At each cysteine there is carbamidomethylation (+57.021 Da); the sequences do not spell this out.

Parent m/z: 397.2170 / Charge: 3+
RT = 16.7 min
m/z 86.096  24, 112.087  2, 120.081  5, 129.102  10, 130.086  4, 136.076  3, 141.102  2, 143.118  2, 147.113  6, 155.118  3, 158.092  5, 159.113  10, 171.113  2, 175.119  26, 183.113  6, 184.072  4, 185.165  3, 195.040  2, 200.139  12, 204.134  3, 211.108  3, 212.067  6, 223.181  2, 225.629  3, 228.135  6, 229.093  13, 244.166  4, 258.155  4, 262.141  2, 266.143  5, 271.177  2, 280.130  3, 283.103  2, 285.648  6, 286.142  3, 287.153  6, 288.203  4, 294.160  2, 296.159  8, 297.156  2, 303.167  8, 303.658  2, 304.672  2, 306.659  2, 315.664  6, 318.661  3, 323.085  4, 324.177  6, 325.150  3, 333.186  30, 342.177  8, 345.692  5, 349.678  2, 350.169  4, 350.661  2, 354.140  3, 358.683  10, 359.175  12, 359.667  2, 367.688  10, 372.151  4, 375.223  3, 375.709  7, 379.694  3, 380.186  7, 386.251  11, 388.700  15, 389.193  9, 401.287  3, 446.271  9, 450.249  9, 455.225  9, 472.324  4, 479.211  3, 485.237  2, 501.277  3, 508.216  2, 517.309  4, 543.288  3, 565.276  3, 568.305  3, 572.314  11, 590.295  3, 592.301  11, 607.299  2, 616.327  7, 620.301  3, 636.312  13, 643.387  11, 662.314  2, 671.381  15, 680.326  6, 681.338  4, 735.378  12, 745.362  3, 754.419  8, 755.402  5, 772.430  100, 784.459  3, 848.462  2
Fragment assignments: Imm-L/I at 86.10; Imm-R-NH3 at 112.09; y1-H2O at 129.10; y1-NH3 at 130.09; y1 at 147.11; a2 at 200.14; b2-NH3 at 211.11; y3 2+ at 225.63; b2 at 228.14; y5 2+ at 318.66; b3-NH3 at 325.15; b3 at 342.18; y3-CH4SO at 386.25; y3 at 450.25; y4-CH4SO at 501.28; y4 at 565.28; y5-CH4SO at 572.31; y5 at 636.31; y6-CH4SO at 671.38; y6 at 735.38; y7 at 848.46
Matches:
  INNIVADM[Oxidation]RK: 0.99
Mods: oxidation on M8
Formula: C49H88N16O16S
Share of listed intensity explained: 24%
Source protein: Mechanosensitive ion channel protein 2, chloroplastic-like (KIW84_022986, A0A9D4YHN9)
Location: 376-385
Organism: Pisum sativum
Residues whose order the peaks leave open: I1-N2, M8-R9

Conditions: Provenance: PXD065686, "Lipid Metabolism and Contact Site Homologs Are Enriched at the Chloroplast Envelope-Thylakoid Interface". Species: Lathyrus oleraceus. Recorded for this sample: material: chloroplast membrane fraction; extract: sucrose gradient membrane fraction, in-gel tryptic digest. The digest was prepared with trypsin. For these measurements the instrument was Orbitrap Eclipse.